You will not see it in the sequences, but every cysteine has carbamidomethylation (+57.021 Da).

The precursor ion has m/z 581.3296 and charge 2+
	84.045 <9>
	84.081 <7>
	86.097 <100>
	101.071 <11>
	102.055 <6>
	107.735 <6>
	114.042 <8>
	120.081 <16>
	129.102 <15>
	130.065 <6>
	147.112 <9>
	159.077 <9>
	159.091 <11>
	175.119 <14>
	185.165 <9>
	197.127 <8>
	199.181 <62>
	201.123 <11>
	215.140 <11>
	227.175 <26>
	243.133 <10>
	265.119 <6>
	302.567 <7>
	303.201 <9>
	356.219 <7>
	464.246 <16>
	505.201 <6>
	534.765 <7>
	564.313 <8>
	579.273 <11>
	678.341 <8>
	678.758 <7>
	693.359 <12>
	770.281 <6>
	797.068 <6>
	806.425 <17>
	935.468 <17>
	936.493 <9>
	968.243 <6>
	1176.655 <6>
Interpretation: LLEIEFNGVK
Estimated confidence: almost certain
Chemical formula: C54H88N12O16 | Backbone bonds with an ion: 6 of 9 | Neutral mass: 1160.645 Da | Residues the ladder does not order: F6-N7, G8-V9
Annotated peaks: 147.112: y1, 303.201: y3, 564.313: y5, 693.359: y6, 806.425: y7, 935.468: y8, 227.175: b2, 356.219: b3, 129.102: y1-H2O, 199.181: a2, 215.140: LE-CO internal, 243.133: LE internal, 84.045: E-H2O immonium, 84.081: K-NH3 immonium, 86.097: L/I immonium, 102.055: E immonium, 120.081: F immonium

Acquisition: Sample species: Aspergillus brasiliensis CBS 101740. Conditions of this sample: strain: CBS 101740; material: conidia; treatment: untreated control; dose: 0 J/cm2. Digested with trypsin. Analysis was carried out on Q Exactive HF.